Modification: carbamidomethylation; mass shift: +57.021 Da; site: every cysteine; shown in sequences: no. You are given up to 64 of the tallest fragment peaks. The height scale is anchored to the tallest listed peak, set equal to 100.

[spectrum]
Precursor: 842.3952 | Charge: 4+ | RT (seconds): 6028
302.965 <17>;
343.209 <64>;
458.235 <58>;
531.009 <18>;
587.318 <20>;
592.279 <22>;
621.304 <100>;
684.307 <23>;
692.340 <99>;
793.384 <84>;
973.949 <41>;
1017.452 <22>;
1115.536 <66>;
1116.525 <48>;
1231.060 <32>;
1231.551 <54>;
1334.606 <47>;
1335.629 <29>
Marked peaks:
343.209: y3 +APR
458.235: y4 +D
621.304: y5 +Y
692.340: y6 +A
793.384: y7 +T
973.949: y18^2
587.318: b6
1115.536: b11
1231.060: b24^2
Best hit: VGPGLYLNDADYAASAM[Oxidation]GHLPDTDLTAYDAPR
Confidence: 90%
Other candidates: none
Modifications: oxidation on M17
Formula: C147H220N38O51S
Precursor mass error: +0.2 ppm
Bond coverage: 9 of 31
Precursor neutral mass: 3365.552 Da

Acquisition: Species in the dataset: Ramazzottius varieornatus and Hypsibius exemplaris. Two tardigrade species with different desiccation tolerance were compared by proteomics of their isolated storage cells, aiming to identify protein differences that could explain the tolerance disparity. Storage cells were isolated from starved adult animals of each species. Recorded for this sample: material: storage cells; treatment: starved 48 h. Proteolysis: trypsin. For these measurements the instrument was Orbitrap Exploris 480 and fragmentation was done by HCD.